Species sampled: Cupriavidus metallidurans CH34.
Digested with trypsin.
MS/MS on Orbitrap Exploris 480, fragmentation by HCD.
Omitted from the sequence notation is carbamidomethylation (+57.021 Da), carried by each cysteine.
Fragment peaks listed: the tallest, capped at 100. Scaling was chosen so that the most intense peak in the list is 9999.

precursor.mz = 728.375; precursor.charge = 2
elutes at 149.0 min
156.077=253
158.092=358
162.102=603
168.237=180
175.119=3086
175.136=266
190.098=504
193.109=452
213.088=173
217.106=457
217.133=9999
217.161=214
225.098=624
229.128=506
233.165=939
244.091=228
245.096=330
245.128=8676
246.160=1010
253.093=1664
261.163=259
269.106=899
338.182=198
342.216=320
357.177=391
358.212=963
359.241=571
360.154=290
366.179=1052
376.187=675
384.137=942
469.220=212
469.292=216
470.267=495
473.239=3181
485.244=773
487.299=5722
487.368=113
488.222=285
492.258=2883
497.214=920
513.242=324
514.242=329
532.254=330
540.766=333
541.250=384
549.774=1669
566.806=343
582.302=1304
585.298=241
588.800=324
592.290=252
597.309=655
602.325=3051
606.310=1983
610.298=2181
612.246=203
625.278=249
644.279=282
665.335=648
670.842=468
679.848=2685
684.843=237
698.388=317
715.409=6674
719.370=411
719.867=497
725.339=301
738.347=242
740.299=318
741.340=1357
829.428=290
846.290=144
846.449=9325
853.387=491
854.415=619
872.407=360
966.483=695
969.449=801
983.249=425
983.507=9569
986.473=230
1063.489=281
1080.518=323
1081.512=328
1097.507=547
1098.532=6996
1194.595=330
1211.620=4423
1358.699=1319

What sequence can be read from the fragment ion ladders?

The 2+ precursor ion, m/z 728.375, has neutral mass 1454.735 Da.

y series, read from the C-terminus, starting from water plus a proton (19.018):
y1 175.119: +156.101 = R
y3 359.241: +184.122 = a gap that fits A + L/I (order open)
y4 487.299: +128.058 = Q
y5 602.325: +115.026 = D
y6 715.409: +113.084 = L/I
y7 846.449: +131.040 = M
y8 983.507: +137.058 = H
y9 1098.532: +115.025 = D
y10 1211.620: +113.088 = L/I
y11 1358.699: +147.079 = F
Final y -> MH+: 97.04 = P

The b ions, taken from the N-terminus, build up from a proton (1.007):
b2 245.128: +244.121 = a gap that fits F + P, or L/I + M (order open)
b3 358.212: +113.084 = L/I
b4 473.239: +115.027 = D
b5 610.298: +137.059 = H
b6 741.340: +131.042 = M
b7 854.415: +113.075 = L/I
b8 969.449: +115.034 = D
b9 1097.507: +128.058 = Q
Gap between the last b ion and the whole peptide (MH+, less water): 340.23 = an open gap

Partial sequence: PFLDHMLDQ[184.122]R. Read L as L or I.

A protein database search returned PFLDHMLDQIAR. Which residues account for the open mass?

184.122 = IA (calculated 184.121)
Calculated mass 1454.734 Da; observed 1454.735 Da.

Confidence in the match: very strong
Annotation:
- 175.119: y1
- 359.241: y3
- 487.299: y4
- 602.325: y5
- 715.409: y6
- 846.449: y7
- 983.507: y8
- 492.258: y8(2+)
- 1098.532: y9
- 549.774: y9(2+)
- 1211.620: y10
- 606.310: y10(2+)
- 1358.699: y11
- 679.848: y11(2+)
- 245.128: b2
- 358.212: b3
- 473.239: b4
- 610.298: b5
- 741.340: b6
- 854.415: b7
- 969.449: b8
- 1097.507: b9
- 158.092: y1-NH3
- 229.128: y2-NH3
- 342.216: y3-NH3
- 470.267: y4-NH3
- 585.298: y5-NH3
- 698.388: y6-NH3
- 829.428: y7-NH3
- 966.483: y8-NH3
- 1080.518: y9-H2O
- 1081.512: y9-NH3
- 540.766: y9-H2O(2+)
- 1194.595: y10-NH3
- 597.309: y10-H2O(2+)
- 670.842: y11-H2O(2+)
- 592.290: b5-H2O
- 217.133: a2
- 582.302: a5
- 719.370: parent-H2O(2+)
- 719.867: parent-NH3(2+)
- 225.098: DH-CO internal
- 244.091: DQ internal
- 253.093: DH internal
- 269.106: HM internal
- 357.177: LDQ internal
- 366.179: LDH internal
- 376.187: FLD internal
- 497.214: LDHM internal
- 513.242: FLDH internal